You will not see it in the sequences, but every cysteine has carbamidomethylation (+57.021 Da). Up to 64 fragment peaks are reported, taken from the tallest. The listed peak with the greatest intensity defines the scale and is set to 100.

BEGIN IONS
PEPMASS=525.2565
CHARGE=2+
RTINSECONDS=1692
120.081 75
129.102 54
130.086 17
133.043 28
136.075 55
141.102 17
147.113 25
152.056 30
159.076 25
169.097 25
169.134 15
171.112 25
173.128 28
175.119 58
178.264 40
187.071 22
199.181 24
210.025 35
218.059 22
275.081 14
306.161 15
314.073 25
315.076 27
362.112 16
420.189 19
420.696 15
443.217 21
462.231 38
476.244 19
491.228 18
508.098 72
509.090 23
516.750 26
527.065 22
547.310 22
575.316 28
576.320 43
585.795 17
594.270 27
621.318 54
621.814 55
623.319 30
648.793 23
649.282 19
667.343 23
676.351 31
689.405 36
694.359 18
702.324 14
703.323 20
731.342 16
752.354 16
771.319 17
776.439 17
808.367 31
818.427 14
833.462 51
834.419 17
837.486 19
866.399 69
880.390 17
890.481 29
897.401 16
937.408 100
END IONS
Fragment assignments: 133.043 = a1, 175.119 = y1, 218.059 = b2, 275.081 = b3, 362.112 = b4, 462.231 = y4, 575.316 = y5
Match: CGGSLLTADR - very likely, 90%
PTMs: only the fixed ones
Elemental formula: C41H72N14O16S
Calculated mass: 1048.4971 Da
Precursor error: +1.2 ppm
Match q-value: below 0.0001
Protein: Osteopetrosis-associated transmembrane protein 1 (Ostm1, Q8BGT0)
Location: 146-155
Neutral mass: 1048.498 Da
Residues whose order the peaks leave open: C1-G2, T7-D9

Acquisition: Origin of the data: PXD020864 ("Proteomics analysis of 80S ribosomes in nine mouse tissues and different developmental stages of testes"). The material is from Mus musculus. The sample: material: kidney; time: adult; extract: 80S ribosome (monosome) proteins. enzyme=trypsin. Measured on Orbitrap Fusion Lumos (HCD).